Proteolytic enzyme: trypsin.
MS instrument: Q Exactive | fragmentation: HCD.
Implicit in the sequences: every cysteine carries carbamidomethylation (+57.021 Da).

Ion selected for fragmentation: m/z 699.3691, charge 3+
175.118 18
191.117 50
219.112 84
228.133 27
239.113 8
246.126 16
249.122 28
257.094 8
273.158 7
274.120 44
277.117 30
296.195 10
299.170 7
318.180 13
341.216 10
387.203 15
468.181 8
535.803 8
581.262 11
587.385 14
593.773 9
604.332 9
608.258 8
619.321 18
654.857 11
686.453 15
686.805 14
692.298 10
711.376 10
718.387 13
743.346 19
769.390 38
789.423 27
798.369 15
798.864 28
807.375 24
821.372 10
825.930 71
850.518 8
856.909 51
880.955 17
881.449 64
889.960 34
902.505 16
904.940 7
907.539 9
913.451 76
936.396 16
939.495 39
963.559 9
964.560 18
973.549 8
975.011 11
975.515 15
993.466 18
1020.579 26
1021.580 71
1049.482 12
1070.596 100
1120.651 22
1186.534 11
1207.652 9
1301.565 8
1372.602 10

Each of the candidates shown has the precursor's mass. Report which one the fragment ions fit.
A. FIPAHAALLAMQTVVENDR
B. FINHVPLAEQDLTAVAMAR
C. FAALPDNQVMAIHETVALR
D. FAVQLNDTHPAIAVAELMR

FAVQLNDTHPAIAVAELMR (D). b and y ions with a match: 2 for A, 2 for B, 6 for C and 18 for D.

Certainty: confident
Peaks accounted for: 175.118 y1, 191.117 a2, 219.112 b2, 228.133 VQ internal, 239.113 TH internal, 299.170 AVQ internal, 318.180 b3, 341.216 VQL internal, 468.181 NDTH internal, 535.803 y10++, 604.332 y11++, 619.321 y5, 654.857 y12++, 718.387 y6, 769.390 y14++, 789.423 y7, 825.930 y15++, 880.955 y16-H2O++, 881.449 y16-NH3++, 889.960 y16++, 902.505 y8, 939.495 y17++, 973.549 y9, 975.011 y18++, 975.515 y18++ isotope, 1070.596 y10, 1207.652 y11
Probably mixed in: EFVGGGYVTVLVR [z=2] - 277.117 b2, 587.385 y5, 686.453 y6, 963.559 y9, 1020.579 y10